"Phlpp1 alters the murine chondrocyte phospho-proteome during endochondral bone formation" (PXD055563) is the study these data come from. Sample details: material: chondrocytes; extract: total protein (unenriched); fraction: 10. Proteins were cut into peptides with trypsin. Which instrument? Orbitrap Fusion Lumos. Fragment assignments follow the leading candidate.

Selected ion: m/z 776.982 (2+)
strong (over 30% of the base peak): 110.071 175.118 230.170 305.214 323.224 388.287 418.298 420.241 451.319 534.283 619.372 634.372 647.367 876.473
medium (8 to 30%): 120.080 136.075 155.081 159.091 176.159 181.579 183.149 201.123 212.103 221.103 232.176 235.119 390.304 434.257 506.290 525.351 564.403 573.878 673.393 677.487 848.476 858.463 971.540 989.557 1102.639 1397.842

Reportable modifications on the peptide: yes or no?
Yes, it bears a TMTpro tag on the N-terminus and a TMTpro tag on K8.

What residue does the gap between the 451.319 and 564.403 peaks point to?
The spacing comes out at 113.084. That corresponds to leucine or isoleucine (L/I), residue mass 113.084.

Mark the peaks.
{"451.319": "y(1) +K(+304.21)", "564.403": "y(2) +L", "677.487": "y(3) +L", "420.241": "b(1) +(+304.21)-D", "534.283": "b(2) +N", "647.367": "b(3) +I", "876.473": "b(5) +QT", "989.557": "b(6) +L", "1102.639": "b(7) +L", "858.463": "b(5)-H2O", "971.540": "b(6)-H2O", "506.290": "a(2)", "619.372": "a(3)", "848.476": "a(5)", "305.214": "cleaved tag"}

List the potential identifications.
(+304.21)-DNIQTLLK(+304.21) (confidence 99%)